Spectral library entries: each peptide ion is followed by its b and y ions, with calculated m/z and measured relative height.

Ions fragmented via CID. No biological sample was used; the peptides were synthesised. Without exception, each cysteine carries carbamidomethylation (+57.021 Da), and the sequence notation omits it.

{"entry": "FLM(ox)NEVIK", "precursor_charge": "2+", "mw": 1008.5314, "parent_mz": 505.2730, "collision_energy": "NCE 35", "ms2": {"147.113": [3, "y1+"],"260.197": [7, "y2+"],"261.160": [20, "b2+"],"359.265": [5, "y3+"],"408.195": [5, "b3+"],"488.308": [6, "y4+"],"522.238": [1, "b4+"],"602.351": [22, "y5+"],"651.281": [3, "b5+"],"749.386": [100, "y6+"],"750.349": [35, "b6+"],"862.470": [6, "y7+"],"863.433": [12, "b7+"]}}

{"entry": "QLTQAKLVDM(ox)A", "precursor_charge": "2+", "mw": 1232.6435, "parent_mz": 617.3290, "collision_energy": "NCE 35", "ms2": {"237.090": [8, "y2+"],"242.150": [11, "b2+"],"343.198": [5, "b3+"],"352.117": [47, "y3+"],"446.234": [3, "y8++"],"451.186": [11, "y4+"],"471.256": [8, "b4+"],"496.758": [16, "y9++"],"499.287": [8, "b9++"],"542.293": [13, "b5+"],"553.300": [3, "y10++"],"564.270": [100, "y5+"],"572.805": [24, "b10++"],"670.388": [5, "b6+"],"692.365": [29, "y6+"],"763.402": [21, "y7+"],"783.472": [13, "b7+"],"882.541": [37, "b8+"],"891.460": [13, "y8+"],"992.508": [37, "y9+"],"997.568": [11, "b9+"],"1105.592": [3, "y10+"]}}

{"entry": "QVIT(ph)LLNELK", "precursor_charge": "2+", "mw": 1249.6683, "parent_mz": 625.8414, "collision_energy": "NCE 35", "ms2": {"228.134": [6, "b2+"],"260.197": [6, "y2+"],"341.218": [1, "b3+"],"389.239": [3, "y3+"],"455.736": [1, "y7++"],"503.282": [22, "y4+"],"512.278": [11, "y8++"],"522.232": [3, "b4+"],"561.812": [3, "y9++"],"616.366": [100, "y5+"],"729.451": [4, "y6+"],"748.400": [2, "b6+"],"910.465": [12, "y7+"],"991.486": [2, "b8+"],"1023.549": [7, "y8+"],"1104.570": [1, "b9+"]}}

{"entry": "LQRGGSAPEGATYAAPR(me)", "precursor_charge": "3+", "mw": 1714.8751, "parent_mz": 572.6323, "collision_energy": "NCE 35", "ms2": {"189.135": [2, "y1+"],"242.150": [2, "b2+"],"286.187": [20, "y2+"],"296.166": [4, "y5++"],"335.685": [2, "b7++"],"346.690": [11, "y6++"],"357.224": [50, "y3+"],"384.212": [5, "b8++"],"398.251": [1, "b3+"],"410.719": [1, "y8++"],"428.262": [100, "y4+"],"448.733": [29, "b9++"],"455.272": [1, "b4+"],"477.244": [18, "b10++"],"512.762": [54, "b11++"],"523.767": [42, "y10++"],"559.285": [5, "y11++"],"563.286": [60, "b12++"],"591.325": [67, "y5+"],"599.326": [3, "b6+"],"602.801": [1, "y12++"],"631.312": [8, "y13++"],"644.818": [70, "b13++"],"670.363": [47, "b7+"],"680.336": [35, "b14++"],"692.373": [36, "y6+"],"715.855": [30, "b15++"],"737.873": [3, "y15++"],"763.410": [5, "y7+"],"764.381": [4, "b16++"],"801.903": [11, "y16++"],"820.431": [11, "y8+"],"896.458": [9, "b9+"],"949.474": [1, "y9+"],"953.480": [5, "b10+"],"1024.517": [9, "b11+"],"1046.526": [1, "y10+"],"1125.565": [3, "b12+"]}}

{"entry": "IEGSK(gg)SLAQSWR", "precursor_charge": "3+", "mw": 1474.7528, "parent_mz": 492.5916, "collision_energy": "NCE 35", "ms2": {"175.119": [1, "y1+"],"243.134": [21, "b2+"],"288.648": [3, "y4++"],"300.155": [2, "b3+"],"315.166": [2, "b5++"],"324.167": [5, "y5++"],"358.682": [1, "b6++"],"361.198": [5, "y2+"],"380.709": [3, "y6++"],"387.187": [3, "b4+"],"415.224": [10, "b7++"],"424.225": [2, "y7++"],"448.230": [18, "y3+"],"450.743": [9, "b8++"],"514.772": [3, "b9++"],"545.294": [6, "y8++"],"558.288": [4, "b10++"],"576.289": [25, "y4+"],"588.810": [4, "y9++"],"617.320": [100, "y10++"],"629.325": [3, "b5+"],"647.326": [23, "y5+"],"681.842": [18, "y11++"],"716.357": [3, "b6+"],"760.410": [2, "y6+"],"829.441": [4, "b7+"],"847.442": [2, "y7+"],"900.479": [2, "b8+"]}}

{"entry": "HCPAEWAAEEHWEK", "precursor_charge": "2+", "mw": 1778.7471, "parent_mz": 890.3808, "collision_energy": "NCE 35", "ms2": {"298.097": [21, "b2+"],"462.235": [5, "y3+"],"464.712": [1, "y7++"],"466.187": [1, "b4+"],"595.229": [4, "b5+"],"599.294": [8, "y4+"],"659.767": [4, "b11++"],"693.310": [1, "y11++"],"728.336": [8, "y5+"],"741.836": [3, "y12++"],"752.807": [6, "b12++"],"781.309": [5, "b6+"],"817.328": [23, "b13++"],"821.851": [37, "y13++"],"852.346": [6, "b7+"],"857.379": [5, "y6+"],"923.383": [4, "b8+"],"928.416": [10, "y7+"],"999.453": [8, "y8+"],"1052.425": [8, "b9+"],"1181.468": [11, "b10+"],"1185.532": [16, "y9+"],"1314.575": [3, "y10+"],"1318.527": [7, "b11+"],"1385.612": [2, "y11+"],"1482.665": [100, "y12+"],"1504.606": [3, "b12+"],"1642.695": [2, "y13+"]}}

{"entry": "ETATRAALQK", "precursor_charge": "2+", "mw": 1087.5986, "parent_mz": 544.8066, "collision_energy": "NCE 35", "ms2": {"231.098": [8, "b2+"],"302.135": [7, "b3+"],"315.664": [9, "b6++"],"343.719": [11, "y6++"],"388.255": [1, "y3+"],"394.243": [40, "y7++"],"403.182": [8, "b4+"],"407.725": [2, "b8++"],"429.761": [100, "y8++"],"459.293": [4, "y4+"],"471.754": [21, "b9++"],"480.285": [67, "y9++"],"686.431": [88, "y6+"],"787.478": [48, "y7+"],"814.442": [2, "b8+"],"858.516": [33, "y8+"],"959.563": [5, "y9+"]}}

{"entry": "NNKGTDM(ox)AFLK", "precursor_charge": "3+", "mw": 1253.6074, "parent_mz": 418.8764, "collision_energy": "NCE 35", "ms2": {"147.113": [5, "y1+"],"204.136": [2, "y3++"],"229.093": [2, "b2+"],"258.132": [1, "b5++"],"260.197": [4, "y2+"],"313.173": [9, "y5++"],"315.646": [5, "b6++"],"357.188": [21, "b3+"],"370.686": [6, "y6++"],"389.163": [10, "b7++"],"407.265": [100, "y3+"],"414.210": [1, "b4+"],"449.721": [36, "y8++"],"478.302": [16, "y4+"],"498.216": [5, "b9++"],"513.768": [4, "y9++"],"515.257": [7, "b5+"],"554.758": [4, "b10++"],"570.790": [15, "y10++"],"625.338": [6, "y5+"],"630.284": [3, "b6+"],"740.365": [3, "y6+"]}}

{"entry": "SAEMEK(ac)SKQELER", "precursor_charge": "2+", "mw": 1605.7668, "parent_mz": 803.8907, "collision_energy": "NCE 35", "ms2": {"288.119": [7, "b3+"],"304.162": [6, "y2+"],"417.246": [21, "y3+"],"419.159": [4, "b4+"],"445.241": [1, "y7++"],"530.293": [22, "y8++"],"531.250": [2, "b9++"],"546.288": [26, "y4+"],"548.202": [7, "b5+"],"594.815": [12, "y9++"],"652.314": [6, "b11++"],"660.335": [79, "y10++"],"674.347": [53, "y5+"],"716.835": [2, "b12++"],"718.308": [12, "b6+"],"724.856": [39, "y11++"],"760.375": [10, "y12++"],"889.474": [100, "y7+"],"933.435": [4, "b8+"],"1059.579": [62, "y8+"],"1061.493": [14, "b9+"],"1188.622": [33, "y9+"],"1190.536": [17, "b10+"],"1303.620": [7, "b11+"],"1319.662": [13, "y10+"],"1432.662": [11, "b12+"],"1448.705": [3, "y11+"]}}

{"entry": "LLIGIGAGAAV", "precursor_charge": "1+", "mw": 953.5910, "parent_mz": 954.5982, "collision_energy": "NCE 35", "ms2": {"397.281": [2, "b4+"],"445.241": [9, "y6+"],"510.365": [3, "b5+"],"558.325": [4, "y7+"],"567.386": [4, "b6+"],"615.346": [14, "y8+"],"638.424": [13, "b7+"],"695.445": [9, "b8+"],"728.430": [17, "y9+"],"766.482": [58, "b9+"],"837.519": [100, "b10+"],"841.514": [24, "y10+"]}}

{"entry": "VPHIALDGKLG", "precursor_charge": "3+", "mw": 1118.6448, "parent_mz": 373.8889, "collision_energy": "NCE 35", "ms2": {"189.123": [2, "y2+"],"224.139": [2, "b4++"],"245.137": [20, "y5++"],"259.658": [21, "b5++"],"301.679": [45, "y6++"],"316.200": [8, "b6++"],"317.218": [1, "y3+"],"334.187": [8, "b3+"],"337.198": [3, "y7++"],"393.740": [1, "y8++"],"447.271": [9, "b4+"],"462.269": [6, "y9++"],"466.272": [3, "b9++"],"489.267": [57, "y5+"],"510.795": [100, "y10++"],"518.309": [24, "b5+"],"602.351": [20, "y6+"],"631.393": [5, "b6+"],"673.388": [3, "y7+"],"786.472": [2, "y8+"]}}